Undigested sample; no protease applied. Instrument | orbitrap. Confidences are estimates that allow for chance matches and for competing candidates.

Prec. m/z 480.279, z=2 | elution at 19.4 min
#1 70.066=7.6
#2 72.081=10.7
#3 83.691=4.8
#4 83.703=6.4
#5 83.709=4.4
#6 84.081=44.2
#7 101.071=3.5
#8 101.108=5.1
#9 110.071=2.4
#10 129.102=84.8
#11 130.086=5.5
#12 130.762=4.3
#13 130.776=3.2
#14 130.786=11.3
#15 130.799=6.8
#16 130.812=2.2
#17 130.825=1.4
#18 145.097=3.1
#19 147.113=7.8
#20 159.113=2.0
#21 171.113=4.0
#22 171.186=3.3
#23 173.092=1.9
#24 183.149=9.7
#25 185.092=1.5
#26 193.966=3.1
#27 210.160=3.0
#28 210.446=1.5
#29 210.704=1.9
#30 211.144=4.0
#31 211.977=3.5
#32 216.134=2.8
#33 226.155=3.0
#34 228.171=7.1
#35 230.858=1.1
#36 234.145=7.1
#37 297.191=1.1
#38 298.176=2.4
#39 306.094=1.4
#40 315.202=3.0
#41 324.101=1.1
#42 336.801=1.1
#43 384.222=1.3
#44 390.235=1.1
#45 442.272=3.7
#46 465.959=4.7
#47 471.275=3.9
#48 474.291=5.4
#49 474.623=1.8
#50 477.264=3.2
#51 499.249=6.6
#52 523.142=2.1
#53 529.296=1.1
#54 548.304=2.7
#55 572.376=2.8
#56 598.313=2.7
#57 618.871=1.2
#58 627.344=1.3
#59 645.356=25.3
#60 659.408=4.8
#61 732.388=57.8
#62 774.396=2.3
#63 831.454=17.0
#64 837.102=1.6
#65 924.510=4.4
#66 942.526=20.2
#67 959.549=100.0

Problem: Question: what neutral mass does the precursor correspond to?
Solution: First m/z − 1.00728, then × 2: 958.543 Da.

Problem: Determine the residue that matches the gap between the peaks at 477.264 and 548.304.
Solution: Here the gap is 71.040, a match for alanine (A) with its residue mass of 71.037.

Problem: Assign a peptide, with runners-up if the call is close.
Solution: KVSPASGVSK
Assignment confidence: very strong, 99%

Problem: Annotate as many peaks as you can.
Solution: 147.113 is y1, 234.145 is y2, 390.235 is y4, 477.264 is y5, 548.304 is y6, 645.356 is y7, 732.388 is y8, 831.454 is y9, 228.171 is b2, 315.202 is b3, 627.344 is b7, 129.102 is y1-H2O, 130.086 is y1-NH3, 216.134 is y2-H2O, 210.160 is b2-H2O, 211.144 is b2-NH3, 297.191 is b3-H2O, 298.176 is b3-NH3, 101.108 is a1, 471.275 is p-H2O^2+, 959.549 is p, 499.249 is int(PASGVS), 70.066 is immonium P, 72.081 is immonium V, 84.081 is immonium K-NH3

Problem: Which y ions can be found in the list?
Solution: y1, y2, y4, y5, y6, y7, y8 and y9.

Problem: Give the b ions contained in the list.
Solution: b2, b3 and b7.